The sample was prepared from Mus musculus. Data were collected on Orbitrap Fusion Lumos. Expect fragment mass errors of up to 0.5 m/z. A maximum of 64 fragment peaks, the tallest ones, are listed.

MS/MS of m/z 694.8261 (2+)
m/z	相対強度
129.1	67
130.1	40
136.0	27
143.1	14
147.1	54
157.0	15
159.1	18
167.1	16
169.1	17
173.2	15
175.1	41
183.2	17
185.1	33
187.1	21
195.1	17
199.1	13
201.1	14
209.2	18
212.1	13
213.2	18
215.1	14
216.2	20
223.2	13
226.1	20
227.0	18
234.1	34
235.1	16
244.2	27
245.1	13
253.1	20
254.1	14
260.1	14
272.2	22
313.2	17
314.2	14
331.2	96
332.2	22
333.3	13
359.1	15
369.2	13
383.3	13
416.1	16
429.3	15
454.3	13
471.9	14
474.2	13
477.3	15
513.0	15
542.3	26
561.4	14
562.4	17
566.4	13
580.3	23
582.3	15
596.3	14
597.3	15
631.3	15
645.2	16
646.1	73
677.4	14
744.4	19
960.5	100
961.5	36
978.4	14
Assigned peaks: 147.1 -> y1+ +K, 234.1 -> y2+ +S, 331.2 -> y3+ +P, 562.4 -> b4+, 129.1 -> y1-H2O+, 313.2 -> y3-H2O+, 253.1 -> b2-NH3+, 416.1 -> b3-NH3+, 631.3 -> b5-H3PO4+, 744.4 -> b6-H3PO4+, 960.5 -> b8-H3PO4+, 646.1 -> p-H3PO4++, 136.0 -> imm(Y), 961.5 -> b8-H3PO4+ iso1
Putative peptide: IRYES[+79.9663]LTDPSK, 85%; IRYESLT[+79.9663]DPSK, 10%
These differ only in where the modification sits.
Mods: phosphorylation on S5 | Formula: C57H94N15O23P | Intensity explained: 40% | Backbone bonds with an ion: 4 of 10 | Precursor neutral mass: 1387.638 Da